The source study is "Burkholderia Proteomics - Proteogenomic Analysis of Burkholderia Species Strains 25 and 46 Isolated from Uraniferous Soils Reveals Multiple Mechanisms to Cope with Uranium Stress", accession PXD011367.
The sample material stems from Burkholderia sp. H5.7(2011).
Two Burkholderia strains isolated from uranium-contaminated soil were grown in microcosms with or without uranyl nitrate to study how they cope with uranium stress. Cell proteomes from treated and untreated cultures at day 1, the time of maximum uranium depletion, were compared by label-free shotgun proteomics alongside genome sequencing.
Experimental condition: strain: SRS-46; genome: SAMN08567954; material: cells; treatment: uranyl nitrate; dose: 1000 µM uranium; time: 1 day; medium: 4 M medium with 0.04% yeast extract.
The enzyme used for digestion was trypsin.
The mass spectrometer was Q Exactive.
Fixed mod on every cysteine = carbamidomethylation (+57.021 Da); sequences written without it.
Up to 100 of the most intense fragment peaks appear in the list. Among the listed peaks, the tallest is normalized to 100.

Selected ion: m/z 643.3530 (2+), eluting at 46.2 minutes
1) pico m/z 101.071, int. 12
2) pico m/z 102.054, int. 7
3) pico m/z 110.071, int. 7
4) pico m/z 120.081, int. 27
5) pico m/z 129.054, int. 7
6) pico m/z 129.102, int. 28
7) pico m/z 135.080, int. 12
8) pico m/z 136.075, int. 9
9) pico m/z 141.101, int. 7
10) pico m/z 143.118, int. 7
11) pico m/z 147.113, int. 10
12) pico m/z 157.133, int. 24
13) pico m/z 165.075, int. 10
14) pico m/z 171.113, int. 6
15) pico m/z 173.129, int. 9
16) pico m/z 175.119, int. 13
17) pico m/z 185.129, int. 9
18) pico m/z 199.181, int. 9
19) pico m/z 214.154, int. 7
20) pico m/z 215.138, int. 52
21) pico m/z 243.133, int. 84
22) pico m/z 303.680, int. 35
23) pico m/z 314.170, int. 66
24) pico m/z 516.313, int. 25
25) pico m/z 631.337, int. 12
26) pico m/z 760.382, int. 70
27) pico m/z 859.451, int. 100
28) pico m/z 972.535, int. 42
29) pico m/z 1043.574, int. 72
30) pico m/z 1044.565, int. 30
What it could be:
1. LEALVEDLVER, 99%
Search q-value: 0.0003
Neutral mass: 1284.691 Da
Fragment annotation: 102.05 is imm(E) | 157.13 is AL-CO internal | 175.12 is y1 | 185.13 is AL internal | 215.14 is a2 | 243.13 is b2 | 314.17 is b3 | 516.31 is y4 | 631.34 is y5 | 760.38 is y6 | 859.45 is y7 | 972.54 is y8 | 1043.57 is y9